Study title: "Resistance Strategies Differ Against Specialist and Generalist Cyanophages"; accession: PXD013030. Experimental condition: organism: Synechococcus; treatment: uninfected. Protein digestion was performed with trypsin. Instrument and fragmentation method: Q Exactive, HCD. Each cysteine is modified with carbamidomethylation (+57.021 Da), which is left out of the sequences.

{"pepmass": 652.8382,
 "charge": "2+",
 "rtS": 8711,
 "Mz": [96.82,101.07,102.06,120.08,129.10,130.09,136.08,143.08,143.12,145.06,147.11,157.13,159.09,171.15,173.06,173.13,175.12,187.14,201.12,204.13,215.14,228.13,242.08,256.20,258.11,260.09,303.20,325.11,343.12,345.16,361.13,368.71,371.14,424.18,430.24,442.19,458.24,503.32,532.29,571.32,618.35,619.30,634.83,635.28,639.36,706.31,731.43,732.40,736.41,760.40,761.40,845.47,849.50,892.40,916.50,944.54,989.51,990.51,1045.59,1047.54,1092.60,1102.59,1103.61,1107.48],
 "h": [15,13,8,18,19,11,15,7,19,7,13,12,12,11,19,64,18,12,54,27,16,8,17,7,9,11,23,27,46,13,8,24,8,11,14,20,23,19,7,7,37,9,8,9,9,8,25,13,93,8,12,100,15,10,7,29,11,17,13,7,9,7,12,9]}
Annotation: no ion series assigned
Peptide call: unidentified
Precursor neutral mass: 1303.662 Da